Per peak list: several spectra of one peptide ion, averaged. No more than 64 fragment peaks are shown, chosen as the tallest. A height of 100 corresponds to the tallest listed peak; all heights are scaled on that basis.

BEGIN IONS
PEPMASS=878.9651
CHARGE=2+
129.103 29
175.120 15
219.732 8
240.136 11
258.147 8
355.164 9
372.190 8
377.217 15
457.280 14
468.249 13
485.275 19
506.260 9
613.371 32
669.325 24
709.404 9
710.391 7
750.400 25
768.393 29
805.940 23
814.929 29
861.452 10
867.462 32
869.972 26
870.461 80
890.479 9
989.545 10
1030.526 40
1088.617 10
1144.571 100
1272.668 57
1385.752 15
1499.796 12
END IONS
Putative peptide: KENLKNYVVYETTR (99%)
Elemental formula: C78H125N21O25; Explained intensity: 91%; Cleavages seen: 12 of 13; Protein match: Cell division protein DamX (damX, P11557)
Annotation: y1+ +R at 175.120, y3+ +TT at 377.217, y4+ +E at 506.260, y5+ +Y at 669.325, y6+ +V at 768.393, y7+ +V at 867.462, y8+ +Y at 1030.526, y9+ +N at 1144.571, y10+ +K at 1272.668, y11+ +L at 1385.752, y12+ +N at 1499.796, y12++ at 750.400, y13++ +E at 814.929, b2+ +KE at 258.147, b3+ +N at 372.190, b4+ +L at 485.275, b5+ +K at 613.371, b7+ +NY at 890.479, b8+ +V at 989.545, b9+ +V at 1088.617, b2-H2O+ at 240.136, b3-NH3+ at 355.164, b4-NH3+ at 468.249, b6-H2O+ at 709.404, b6-NH3+ at 710.391, a4+ at 457.280, parent-H2O++ at 869.972, parent-NH3++ at 870.461

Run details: The origin of the sample is Escherichia coli. Acquired with HCD fragmentation.